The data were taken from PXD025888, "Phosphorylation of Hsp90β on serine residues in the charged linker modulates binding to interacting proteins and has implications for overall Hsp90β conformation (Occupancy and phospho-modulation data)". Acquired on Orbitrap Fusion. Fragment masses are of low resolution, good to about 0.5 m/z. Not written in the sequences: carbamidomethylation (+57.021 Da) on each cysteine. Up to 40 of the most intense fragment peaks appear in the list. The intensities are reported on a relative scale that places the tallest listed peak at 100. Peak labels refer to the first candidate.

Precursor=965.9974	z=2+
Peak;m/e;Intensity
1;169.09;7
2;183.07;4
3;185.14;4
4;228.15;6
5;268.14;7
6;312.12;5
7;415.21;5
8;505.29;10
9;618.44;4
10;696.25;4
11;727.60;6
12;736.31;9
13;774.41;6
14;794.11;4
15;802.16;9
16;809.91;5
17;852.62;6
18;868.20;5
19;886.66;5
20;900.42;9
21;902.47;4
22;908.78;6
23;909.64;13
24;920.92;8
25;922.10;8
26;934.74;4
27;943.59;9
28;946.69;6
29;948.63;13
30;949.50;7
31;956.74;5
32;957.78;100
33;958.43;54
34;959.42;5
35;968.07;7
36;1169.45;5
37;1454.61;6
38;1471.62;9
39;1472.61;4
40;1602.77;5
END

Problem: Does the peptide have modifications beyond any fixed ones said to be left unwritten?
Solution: Yes. Present: a heavy SILAC label on K17 and a heavy SILAC label on R18.

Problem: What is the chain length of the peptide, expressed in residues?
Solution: It contains 18 residues.

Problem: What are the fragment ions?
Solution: y1 +R(+10) = 185.14 | y4 +PSK(+8) = 505.29 | y5 +I = 618.44 | y7 +GV = 774.41 | y15 = 1602.77 | y15^2 = 802.16 | y16^2 +T = 852.62 | b2 +QV = 228.15 | b3-NH3 = 312.12

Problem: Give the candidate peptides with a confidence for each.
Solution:
1. QVTPDGESDEVGVIPSK(+8)R(+10) (confident, 99%)